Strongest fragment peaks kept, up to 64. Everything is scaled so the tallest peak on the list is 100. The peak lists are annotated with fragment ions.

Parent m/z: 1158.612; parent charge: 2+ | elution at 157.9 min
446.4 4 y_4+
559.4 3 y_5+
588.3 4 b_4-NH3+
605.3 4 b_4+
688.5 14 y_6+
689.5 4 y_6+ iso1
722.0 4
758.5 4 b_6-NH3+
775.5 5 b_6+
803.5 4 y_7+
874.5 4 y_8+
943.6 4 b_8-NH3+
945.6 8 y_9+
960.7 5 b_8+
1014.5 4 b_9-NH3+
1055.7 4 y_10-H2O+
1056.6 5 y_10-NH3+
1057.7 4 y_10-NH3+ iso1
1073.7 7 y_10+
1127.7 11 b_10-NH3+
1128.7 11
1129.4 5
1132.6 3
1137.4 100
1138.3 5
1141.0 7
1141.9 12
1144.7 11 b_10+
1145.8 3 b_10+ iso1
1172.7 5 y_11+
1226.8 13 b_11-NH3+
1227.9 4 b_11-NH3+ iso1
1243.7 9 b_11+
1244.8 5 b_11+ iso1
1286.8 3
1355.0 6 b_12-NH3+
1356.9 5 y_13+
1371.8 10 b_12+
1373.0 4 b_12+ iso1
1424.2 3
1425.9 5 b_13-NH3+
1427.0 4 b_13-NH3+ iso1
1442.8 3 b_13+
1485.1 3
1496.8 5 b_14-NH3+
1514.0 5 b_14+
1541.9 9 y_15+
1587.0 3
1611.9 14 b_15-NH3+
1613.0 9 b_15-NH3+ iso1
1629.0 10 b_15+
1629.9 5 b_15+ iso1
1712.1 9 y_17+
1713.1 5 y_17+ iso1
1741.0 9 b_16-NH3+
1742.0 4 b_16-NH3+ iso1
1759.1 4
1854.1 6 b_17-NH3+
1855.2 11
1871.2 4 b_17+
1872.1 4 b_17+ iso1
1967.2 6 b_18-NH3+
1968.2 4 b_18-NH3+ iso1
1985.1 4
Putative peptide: [Carbamyl]-RLYEGIGQAIVQAADEILEGK [good, 85%]
Elemental formula: C101H166N28O34
Protein match: Aspartate ammonia-lyase (ansB, P26899)
Location: 68-88
Protein's organism: Bacillus subtilis

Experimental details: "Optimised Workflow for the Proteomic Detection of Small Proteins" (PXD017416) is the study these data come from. Source organism: Bacillus subtilis subsp. subtilis str. 168. Experimental condition: strain: 168 trp+; material: cells; extract: Lys-C digest; method: LTQ Orbitrap Elite, CID. Fragmentation: CID. Fragment masses are of low resolution, good to about 0.5 m/z.